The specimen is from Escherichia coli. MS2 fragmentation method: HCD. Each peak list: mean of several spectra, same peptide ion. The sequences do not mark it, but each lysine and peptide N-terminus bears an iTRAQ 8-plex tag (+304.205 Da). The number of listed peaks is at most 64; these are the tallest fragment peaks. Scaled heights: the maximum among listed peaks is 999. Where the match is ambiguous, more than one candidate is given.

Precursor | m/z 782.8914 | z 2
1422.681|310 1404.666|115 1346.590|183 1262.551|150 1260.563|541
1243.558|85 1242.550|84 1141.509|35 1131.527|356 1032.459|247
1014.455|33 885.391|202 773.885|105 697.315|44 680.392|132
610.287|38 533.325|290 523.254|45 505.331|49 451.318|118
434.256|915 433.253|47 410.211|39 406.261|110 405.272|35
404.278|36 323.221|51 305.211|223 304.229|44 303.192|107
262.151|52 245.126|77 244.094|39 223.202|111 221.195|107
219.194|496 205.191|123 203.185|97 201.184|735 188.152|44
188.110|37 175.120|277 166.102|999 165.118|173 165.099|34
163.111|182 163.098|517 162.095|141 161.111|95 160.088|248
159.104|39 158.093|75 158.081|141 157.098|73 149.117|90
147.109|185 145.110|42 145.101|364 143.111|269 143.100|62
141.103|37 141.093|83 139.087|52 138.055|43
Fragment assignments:
175.120: y1
262.151: y2
523.254: y5
610.287: y6
697.315: y7
885.391: y9
1032.459: y10
1131.527: y11
434.256: b1
533.325: b2
680.392: b3
158.093: y1-NH3
245.126: y2-NH3
1014.455: y10-H2O
406.261: a1
505.331: a2
773.885: precursor-H2O++
305.211: intact tag
First choice: EVFTSSSSSSSR (0.99)
Molecular formula: C57[13C]7H105N18[15N]O26
Theoretical neutral mass: 1563.7683 Da
Intensity explained: 30%